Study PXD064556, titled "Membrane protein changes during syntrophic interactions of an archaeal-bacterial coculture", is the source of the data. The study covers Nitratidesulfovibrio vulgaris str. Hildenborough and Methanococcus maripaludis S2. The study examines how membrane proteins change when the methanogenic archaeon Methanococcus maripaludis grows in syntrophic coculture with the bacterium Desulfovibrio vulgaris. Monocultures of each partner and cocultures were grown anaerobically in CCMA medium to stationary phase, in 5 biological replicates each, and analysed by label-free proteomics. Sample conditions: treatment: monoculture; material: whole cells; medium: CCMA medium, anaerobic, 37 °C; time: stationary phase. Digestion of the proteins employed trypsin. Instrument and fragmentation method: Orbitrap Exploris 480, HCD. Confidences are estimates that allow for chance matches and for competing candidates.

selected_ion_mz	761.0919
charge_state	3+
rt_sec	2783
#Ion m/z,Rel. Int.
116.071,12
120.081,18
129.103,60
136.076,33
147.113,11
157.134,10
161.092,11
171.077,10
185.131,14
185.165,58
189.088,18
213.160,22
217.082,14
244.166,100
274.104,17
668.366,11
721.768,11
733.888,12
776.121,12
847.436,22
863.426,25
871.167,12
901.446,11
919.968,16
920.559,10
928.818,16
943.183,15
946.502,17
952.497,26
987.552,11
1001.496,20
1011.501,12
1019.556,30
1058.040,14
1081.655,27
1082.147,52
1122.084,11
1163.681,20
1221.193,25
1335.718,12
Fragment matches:
120.08: F immonium
129.10: y1-H2O
136.08: Y immonium
147.11: y1
157.13: a2
185.13: b2
244.17: y2
920.56: b8
1019.56: b18 2+
Likeliest peptide: IAYAFKLLLDELKSM(ox)GIDPK - uncertain
Neutral mass: 2280.254 Da